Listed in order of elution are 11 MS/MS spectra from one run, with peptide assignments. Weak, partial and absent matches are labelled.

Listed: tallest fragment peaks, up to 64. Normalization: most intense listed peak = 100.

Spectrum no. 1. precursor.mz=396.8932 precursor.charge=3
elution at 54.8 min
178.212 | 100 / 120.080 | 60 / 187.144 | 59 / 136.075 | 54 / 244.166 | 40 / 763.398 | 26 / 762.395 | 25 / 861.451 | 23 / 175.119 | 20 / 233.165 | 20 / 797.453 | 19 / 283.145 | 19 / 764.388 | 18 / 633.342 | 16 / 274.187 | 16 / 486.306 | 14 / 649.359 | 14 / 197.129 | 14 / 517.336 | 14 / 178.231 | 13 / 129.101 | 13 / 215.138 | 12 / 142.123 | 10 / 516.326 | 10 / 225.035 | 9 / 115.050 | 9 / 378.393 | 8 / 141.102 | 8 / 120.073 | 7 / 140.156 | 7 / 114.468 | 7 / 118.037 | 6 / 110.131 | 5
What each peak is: 244.166: y2+ +PK, 486.306: y3+ +K[GG], 633.342: y4+ +M[Oxidation], 861.451: y6+ +DL, 215.138: b2+ +LT, 129.101: y1-H2O+, 797.453: y6-CH4SO+, 197.129: b2-H2O+, 187.144: a2+
Candidate peptides:
- LTLDLM[Oxidation]K[GG]PK (99%)
Bond coverage: 5 of 8

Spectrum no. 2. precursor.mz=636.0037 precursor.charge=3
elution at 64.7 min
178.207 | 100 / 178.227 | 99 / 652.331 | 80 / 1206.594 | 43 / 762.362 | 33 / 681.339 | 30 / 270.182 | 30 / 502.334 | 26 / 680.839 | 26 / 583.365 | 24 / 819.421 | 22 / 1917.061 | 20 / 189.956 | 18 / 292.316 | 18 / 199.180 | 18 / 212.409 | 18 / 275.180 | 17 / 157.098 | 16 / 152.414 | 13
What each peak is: 1206.594: y10+, 652.331: y11++ +P, 680.839: y12++ +G, 762.362: y13++ +Y, 157.098: b2+ +GV, 270.182: b3+ +L, 681.339: y12++ isotope
Candidate peptides:
- GVLLYGPPGC[Carbamidomethyl]SKTMIAK[GG] (45%)
- GVLLYGPPGC[Carbamidomethyl]SK[GG]TMIAK (45%)

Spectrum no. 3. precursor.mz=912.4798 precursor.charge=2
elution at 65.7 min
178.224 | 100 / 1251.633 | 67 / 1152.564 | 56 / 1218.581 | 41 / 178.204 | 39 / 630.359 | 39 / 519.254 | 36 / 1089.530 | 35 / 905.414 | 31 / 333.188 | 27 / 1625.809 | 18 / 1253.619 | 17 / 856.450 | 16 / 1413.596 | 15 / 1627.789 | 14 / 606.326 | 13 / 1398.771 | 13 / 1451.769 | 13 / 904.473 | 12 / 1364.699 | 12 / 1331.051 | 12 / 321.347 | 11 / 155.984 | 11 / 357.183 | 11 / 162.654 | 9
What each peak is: 333.188: y3+ +SAR, 519.254: y5+ +GE, 1152.564: y9+, 1251.633: y10+ +V, 1364.699: y11+ +I, 1451.769: y12+ +S, 1625.809: y14+ +SS
Candidate peptides:
- VVSSSIVDK[GG]YIGESAR (90%)
Bond coverage: 7 of 15

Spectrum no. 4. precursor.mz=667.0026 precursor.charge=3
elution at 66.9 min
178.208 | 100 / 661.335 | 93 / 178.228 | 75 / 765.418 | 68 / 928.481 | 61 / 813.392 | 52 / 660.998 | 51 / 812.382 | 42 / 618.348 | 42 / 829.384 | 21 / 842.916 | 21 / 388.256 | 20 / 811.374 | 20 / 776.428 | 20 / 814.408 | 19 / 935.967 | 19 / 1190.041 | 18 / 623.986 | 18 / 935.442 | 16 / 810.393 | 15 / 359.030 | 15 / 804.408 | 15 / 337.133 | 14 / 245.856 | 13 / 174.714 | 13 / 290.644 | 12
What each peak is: 388.256: y4+, 618.348: y6+ +TE, 765.418: y7+ +F, 928.481: y8+ +Y, 842.916: y13++, 935.967: y15++ +SV, 829.384: b7+, 811.374: b7-H2O+, 660.998: prec-H2O+++, 661.335: prec-NH3+++
Candidate peptides:
- QSVEHFTK[GG]YFTEAGLK (90%)
Bond coverage: 7 of 15

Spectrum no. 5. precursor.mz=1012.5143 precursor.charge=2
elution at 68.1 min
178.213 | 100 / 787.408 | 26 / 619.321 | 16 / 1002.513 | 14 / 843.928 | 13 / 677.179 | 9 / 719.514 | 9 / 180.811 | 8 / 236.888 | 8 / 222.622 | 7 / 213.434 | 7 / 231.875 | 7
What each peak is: 619.321: y5+, 787.408: y7+ +PA, 1002.513: y9+ +SQ
Candidate peptides:
- [Gln->pyro-Glu]-QNLPLSSGK[GG]SQPAPAEFR (60%)

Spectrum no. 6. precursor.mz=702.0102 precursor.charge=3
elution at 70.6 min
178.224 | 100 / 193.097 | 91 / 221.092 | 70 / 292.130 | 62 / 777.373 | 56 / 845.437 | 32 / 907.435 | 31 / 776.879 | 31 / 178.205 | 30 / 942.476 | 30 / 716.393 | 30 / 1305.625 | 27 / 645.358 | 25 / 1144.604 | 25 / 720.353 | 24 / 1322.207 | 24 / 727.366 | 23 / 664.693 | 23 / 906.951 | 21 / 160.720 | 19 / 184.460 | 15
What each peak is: 645.358: y6+, 716.393: y7+ +A, 845.437: y8+ +E, 1144.604: y10+ +GK[GG], 776.879: y13++ +TFC[Carbamidomethyl], 906.951: y15++ +FI, 942.476: y16++ +A, 221.092: b2+ +GY, 292.130: b3+ +A, 193.097: a2+
Candidate peptides:
- GYAFITFC[Carbamidomethyl]GK[GG]EAAQEAVK (90%)
Bond coverage: 7 of 17

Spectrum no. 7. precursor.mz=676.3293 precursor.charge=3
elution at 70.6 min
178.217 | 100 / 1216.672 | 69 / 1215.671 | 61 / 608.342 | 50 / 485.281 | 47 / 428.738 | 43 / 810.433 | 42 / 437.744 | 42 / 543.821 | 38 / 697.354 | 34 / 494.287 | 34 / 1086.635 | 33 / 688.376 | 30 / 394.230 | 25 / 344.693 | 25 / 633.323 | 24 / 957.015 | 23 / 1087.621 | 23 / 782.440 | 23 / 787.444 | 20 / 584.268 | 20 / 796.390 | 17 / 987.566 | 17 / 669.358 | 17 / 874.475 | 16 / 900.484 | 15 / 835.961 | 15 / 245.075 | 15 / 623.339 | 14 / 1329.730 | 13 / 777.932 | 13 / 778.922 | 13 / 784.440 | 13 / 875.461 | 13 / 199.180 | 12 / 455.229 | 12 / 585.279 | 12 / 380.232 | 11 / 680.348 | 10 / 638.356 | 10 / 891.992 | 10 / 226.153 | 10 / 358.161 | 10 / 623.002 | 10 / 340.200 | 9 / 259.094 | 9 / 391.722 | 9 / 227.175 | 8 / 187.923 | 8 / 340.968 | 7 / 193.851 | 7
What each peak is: 633.323: y5+, 796.390: y6+ +Y, 697.354: y10++, 259.094: b2+ +EE
Candidate peptides:
- EELDFQK[GG]NIYSEELR (90%)
Bond coverage: 4 of 14

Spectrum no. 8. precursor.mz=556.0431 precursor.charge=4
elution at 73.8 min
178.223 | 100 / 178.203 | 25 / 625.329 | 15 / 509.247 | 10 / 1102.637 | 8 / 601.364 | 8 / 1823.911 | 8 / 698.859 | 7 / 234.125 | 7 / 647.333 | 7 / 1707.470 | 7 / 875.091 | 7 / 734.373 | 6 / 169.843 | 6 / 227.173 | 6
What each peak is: 625.329: y9++, 698.859: y10++ +F, 734.373: y11++ +A
Candidate peptides:
- VAAIDNGLAFPLK[GG]HPDSWR (60%)

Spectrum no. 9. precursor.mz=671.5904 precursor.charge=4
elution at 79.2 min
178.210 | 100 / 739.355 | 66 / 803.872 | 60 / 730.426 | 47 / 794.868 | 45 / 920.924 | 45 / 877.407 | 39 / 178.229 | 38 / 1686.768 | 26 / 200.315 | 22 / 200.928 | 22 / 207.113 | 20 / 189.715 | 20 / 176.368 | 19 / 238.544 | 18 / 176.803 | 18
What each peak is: 739.355: y12++, 803.872: y13++ +E, 877.407: y14++ +F, 920.924: y15++ +S, 730.426: b6+, 794.868: y13-H2O++
Candidate peptides:
- K[GG]LFIGGLSFETTDDSLREHFEK (60%)

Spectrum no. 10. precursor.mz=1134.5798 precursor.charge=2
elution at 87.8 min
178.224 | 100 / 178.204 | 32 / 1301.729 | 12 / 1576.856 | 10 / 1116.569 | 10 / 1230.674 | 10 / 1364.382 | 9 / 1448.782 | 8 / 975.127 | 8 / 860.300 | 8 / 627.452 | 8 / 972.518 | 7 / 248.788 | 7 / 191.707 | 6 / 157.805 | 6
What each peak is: 1230.674: y10+, 1301.729: y11+ +A, 1448.782: y12+ +F, 1576.856: y13+ +Q
Candidate peptides:
- STGEAFVQFASQEIAEK[GG]ALK (55%)

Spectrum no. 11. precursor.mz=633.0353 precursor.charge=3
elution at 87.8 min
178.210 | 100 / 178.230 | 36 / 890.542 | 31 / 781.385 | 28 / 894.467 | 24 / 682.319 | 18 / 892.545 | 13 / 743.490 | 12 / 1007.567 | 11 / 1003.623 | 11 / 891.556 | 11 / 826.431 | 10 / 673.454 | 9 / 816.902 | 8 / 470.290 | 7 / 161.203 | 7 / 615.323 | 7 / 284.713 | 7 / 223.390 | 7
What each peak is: 743.490: y6+, 890.542: y7+ +F, 1003.623: y8+ +I, 682.319: b6+, 781.385: b7+ +V, 894.467: b8+ +L, 1007.567: b9+ +I
Candidate peptides:
- SHTDQLVLIFAGK[GG]ILK (80%)
- SHTDQLVLIFAGKILK[GG] (5%)

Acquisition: The sample analysed here came from Homo sapiens. HEK293T lysates trypsin-digested; K-ε-GG ubiquitin remnant peptides enriched (PTMScan kit); EASY-nLC 1200 C18 120-min gradient; Orbitrap Fusion Lumos DDA, HCD 30%. Sample conditions: strain: HEK293T; material: cells; extract: K-ε-GG ubiquitin remnant peptide enrichment. Proteins were cut into peptides with trypsin. Peptides were fragmented with HCD and the spectra were recorded on Orbitrap Fusion Lumos.